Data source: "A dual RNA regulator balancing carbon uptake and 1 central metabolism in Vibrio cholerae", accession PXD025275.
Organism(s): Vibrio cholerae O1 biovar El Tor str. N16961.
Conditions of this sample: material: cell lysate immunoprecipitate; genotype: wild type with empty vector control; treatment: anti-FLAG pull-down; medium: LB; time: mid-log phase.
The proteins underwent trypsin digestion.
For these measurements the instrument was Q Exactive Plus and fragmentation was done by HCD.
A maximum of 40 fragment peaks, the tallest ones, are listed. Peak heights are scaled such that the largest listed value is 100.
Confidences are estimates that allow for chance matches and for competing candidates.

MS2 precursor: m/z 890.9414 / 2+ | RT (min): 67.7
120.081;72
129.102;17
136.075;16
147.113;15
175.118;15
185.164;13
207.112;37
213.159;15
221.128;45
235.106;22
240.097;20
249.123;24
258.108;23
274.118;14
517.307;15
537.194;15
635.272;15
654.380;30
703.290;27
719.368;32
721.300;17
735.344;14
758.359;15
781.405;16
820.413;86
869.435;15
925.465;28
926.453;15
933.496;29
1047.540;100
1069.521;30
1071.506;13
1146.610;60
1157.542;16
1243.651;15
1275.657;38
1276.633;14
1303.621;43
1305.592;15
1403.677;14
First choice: TFEQEVNITSDQTIR
Chance of being right: 0.99
Molecular formula: C75H121N21O29
Intensity explained: 55%
Cleavages seen: 9 of 14
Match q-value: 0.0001
From protein: NirV (VC_A1077, Q9KKM6)
Residues: 342-356
Measured neutral mass: 1779.868 Da
Residues whose order the peaks leave open: T1-F2, E3-Q4, S10-D11, Q12-I14
Annotation:
120.081;72 = Imm-F
129.102;17 = unassigned
136.075;16 = unassigned
147.113;15 = unassigned
175.118;15 = y1
185.164;13 = unassigned
207.112;37 = unassigned
213.159;15 = unassigned
221.128;45 = a2
235.106;22 = unassigned
240.097;20 = internal EQ-H2O
249.123;24 = b2
258.108;23 = internal EQ
274.118;14 = unassigned
517.307;15 = y4
537.194;15 = unassigned
635.272;15 = b5
654.380;30 = unassigned
703.290;27 = unassigned
719.368;32 = y6
721.300;17 = unassigned
735.344;14 = unassigned
758.359;15 = y13-NH3(2+)
781.405;16 = unassigned
820.413;86 = y7
869.435;15 = unassigned
925.465;28 = unassigned
926.453;15 = unassigned
933.496;29 = y8
1047.540;100 = y9
1069.521;30 = unassigned
1071.506;13 = unassigned
1146.610;60 = y10
1157.542;16 = unassigned
1243.651;15 = unassigned
1275.657;38 = y11
1276.633;14 = unassigned
1303.621;43 = unassigned
1305.592;15 = unassigned
1403.677;14 = unassigned